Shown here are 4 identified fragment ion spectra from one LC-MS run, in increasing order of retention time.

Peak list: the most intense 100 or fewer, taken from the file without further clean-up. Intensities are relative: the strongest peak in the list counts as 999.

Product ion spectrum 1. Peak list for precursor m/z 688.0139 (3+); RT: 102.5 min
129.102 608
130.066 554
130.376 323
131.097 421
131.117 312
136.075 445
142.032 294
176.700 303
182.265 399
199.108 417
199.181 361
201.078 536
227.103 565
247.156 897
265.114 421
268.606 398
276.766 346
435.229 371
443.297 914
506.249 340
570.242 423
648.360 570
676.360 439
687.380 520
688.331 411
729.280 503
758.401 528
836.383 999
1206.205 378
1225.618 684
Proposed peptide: RAVYWC[+57.0215]PELQAEDPAKK picked at isotope +1 (highly likely, 90%)
Monoisotopic mass: 2060.0149 Da; Intensity explained: 31%; Bond coverage: 4 of 16; Order taken from the database: R1-W5, P7-Q10, A11-D13, P14-K17
Labelled peaks:
m/z 129.102: y1-H2O
m/z 136.075: Y immonium
m/z 443.297: y4
m/z 648.360: a5
m/z 676.360: b5
m/z 758.401: y7
m/z 836.383: b6

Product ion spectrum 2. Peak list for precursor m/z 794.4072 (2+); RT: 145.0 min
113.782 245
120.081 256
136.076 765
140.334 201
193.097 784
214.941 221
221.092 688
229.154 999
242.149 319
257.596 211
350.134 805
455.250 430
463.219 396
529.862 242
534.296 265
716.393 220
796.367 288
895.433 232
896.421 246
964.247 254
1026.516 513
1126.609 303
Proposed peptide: GYELVSGGTENHLVL (highly likely, 90%)
Monoisotopic mass: 1586.7940 Da; Intensity explained: 44%; Bond coverage: 4 of 14; Order taken from the database: G1-Y2, S6-L15
Labelled peaks:
m/z 136.076: Y immonium
m/z 193.097: a2
m/z 221.092: b2
m/z 350.134: b3
m/z 463.219: b4
m/z 1026.516: y10

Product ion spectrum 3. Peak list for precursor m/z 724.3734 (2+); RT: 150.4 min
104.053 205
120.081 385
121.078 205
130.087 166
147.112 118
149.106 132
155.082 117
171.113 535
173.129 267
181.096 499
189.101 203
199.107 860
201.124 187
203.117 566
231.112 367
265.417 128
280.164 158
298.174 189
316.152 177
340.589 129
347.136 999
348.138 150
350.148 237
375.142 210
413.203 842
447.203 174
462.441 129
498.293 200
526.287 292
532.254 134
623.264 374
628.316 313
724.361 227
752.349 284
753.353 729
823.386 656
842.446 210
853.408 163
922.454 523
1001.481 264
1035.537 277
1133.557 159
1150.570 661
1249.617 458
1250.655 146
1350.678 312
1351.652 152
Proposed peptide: PTVDIVSITDEMK (highly likely, 90%)
Monoisotopic mass: 1446.7276 Da; Intensity explained: 54%; Bond coverage: 8 of 12; Order taken from the database: S7-I8, T9-M12
Labelled peaks:
m/z 104.053: M immonium
m/z 130.087: y1-NH3
m/z 147.112: y1
m/z 171.113: a2
m/z 173.129: int(TV-CO)
m/z 181.096: b2-H2O
m/z 199.107: b2
m/z 201.124: int(TV)
m/z 280.164: b3-H2O
m/z 298.174: b3
m/z 316.152: int(TVD)
m/z 413.203: b4
m/z 498.293: a5
m/z 526.287: b5
m/z 623.264: y5
m/z 823.386: y7
m/z 922.454: y8
m/z 1035.537: y9
m/z 1150.570: y10
m/z 1249.617: y11
m/z 1350.678: y12

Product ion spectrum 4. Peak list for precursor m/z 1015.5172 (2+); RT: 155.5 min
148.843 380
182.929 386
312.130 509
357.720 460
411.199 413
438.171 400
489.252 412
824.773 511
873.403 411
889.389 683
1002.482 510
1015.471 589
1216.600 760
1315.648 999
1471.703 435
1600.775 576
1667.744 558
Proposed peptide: GNASVEGVVTLLQEDDGPTK picked at isotope +1 (highly likely, 90%)
Monoisotopic mass: 2028.0011 Da; Intensity explained: 56%; Bond coverage: 5 of 19; Order taken from the database: G1-V5, E6-V8, T10-L11, Q13-K20
Labelled peaks:
m/z 312.130: b4-H2O
m/z 411.199: b5-H2O
m/z 889.389: y8
m/z 1002.482: y9
m/z 1216.600: y11
m/z 1315.648: y12
m/z 1600.775: y15
m/z 1667.744: b17-NH3

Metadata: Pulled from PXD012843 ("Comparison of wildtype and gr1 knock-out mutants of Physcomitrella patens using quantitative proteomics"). organism=Physcomitrium patens. 15N metabolic labelling of protonema, mill homogenisation, SDS extraction, FASP tryptic digestion; nanoLC C18 50 cm gradient on Q Exactive Plus, positive mode, top-12 HCD data-dependent acquisition. Recorded for this sample: material: protonema; treatment: high light; time: 1 h; mixed genotypes: wild type background (plastid roGFP2 sensor line) and gr1 knockout. Proteins were cut into peptides with trypsin. Frag. method: HCD.